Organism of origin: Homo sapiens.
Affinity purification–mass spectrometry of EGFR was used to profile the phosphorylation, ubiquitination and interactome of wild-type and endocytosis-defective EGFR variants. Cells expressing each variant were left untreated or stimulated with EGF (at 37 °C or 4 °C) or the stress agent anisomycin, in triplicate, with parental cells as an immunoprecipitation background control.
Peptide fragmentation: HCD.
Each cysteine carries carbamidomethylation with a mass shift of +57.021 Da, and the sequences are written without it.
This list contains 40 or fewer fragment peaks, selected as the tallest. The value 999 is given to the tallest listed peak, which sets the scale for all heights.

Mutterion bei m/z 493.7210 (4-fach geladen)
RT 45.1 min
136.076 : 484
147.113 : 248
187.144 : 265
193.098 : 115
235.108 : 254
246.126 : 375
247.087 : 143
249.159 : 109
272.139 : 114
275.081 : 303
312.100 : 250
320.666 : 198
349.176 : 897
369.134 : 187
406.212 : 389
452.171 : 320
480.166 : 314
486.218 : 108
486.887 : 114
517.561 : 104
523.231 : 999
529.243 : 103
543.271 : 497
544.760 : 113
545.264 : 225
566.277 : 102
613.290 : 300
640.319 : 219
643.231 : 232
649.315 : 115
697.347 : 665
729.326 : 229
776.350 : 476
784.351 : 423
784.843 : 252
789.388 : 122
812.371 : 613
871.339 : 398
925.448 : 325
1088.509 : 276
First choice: NCIQCAHYIDGPHCVK (very strong, 99%)
Chemical formula: C82H126N26O25S3
Monoisotopic mass: 1970.8550 Da
Precursor mass error: -0.0 ppm
Cleavages seen: 11 of 15
Protein's organism: Homo sapiens
Peak identities:
- 136.076: imm(Y)
- 147.113: y1
- 247.087: a2
- 272.139: y4(2+)
- 275.081: b2
- 320.666: y5(2+)
- 349.176: y6(2+)
- 369.134: internal-CAH
- 406.212: y3
- 452.171: internal-GPHC
- 486.218: y12(3+)
- 529.243: internal-HYID
- 543.271: y4
- 544.760: y9(2+)
- 613.290: y10(2+)
- 640.319: y5
- 697.347: y6
- 784.351: y13-NH3(2+)
- 812.371: y7
- 925.448: y8
- 1088.509: y9